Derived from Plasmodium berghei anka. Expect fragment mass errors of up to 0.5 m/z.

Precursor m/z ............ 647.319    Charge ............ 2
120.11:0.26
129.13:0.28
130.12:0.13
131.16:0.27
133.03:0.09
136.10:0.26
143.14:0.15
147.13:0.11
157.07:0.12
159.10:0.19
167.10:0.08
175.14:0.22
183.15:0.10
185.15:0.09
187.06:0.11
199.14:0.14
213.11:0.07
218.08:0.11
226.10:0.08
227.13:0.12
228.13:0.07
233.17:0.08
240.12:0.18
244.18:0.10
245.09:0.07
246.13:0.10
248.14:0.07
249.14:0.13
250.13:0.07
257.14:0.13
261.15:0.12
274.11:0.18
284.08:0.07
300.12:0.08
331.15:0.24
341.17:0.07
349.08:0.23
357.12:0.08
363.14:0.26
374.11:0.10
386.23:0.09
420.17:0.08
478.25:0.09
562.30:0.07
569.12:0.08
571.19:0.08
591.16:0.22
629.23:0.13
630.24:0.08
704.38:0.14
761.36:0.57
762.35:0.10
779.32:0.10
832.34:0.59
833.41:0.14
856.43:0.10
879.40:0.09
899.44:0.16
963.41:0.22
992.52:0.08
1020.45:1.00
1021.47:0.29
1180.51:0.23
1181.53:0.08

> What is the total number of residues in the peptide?
12 residues in total.

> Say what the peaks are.
  175.14 y1
  363.14 y3
  478.25 y4
  591.16 y5
  704.38 y6
  761.36 y7
  832.34 y8
  963.41 y9
  1020.45 y10
  1180.51 y11
  274.11 b2
  331.15 b3
  157.07 y1-H2O
  246.13 a2
  562.30 a6
  762.35 y7 iso1
  833.41 y8 iso1
  1021.47 y10 iso1
  1181.53 y11 iso1

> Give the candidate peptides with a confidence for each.
IC[Carbamidomethyl]GMAGILDTSR
Posterior probability: 0.99

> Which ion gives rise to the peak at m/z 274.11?
m/z 274.11 represents b2, namely the first 2 residues (IC), charge 1+.

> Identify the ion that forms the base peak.
The ion y10 accounts for m/z 1020.45: the last 10 residues (GMAGILDTSR), charge 1+.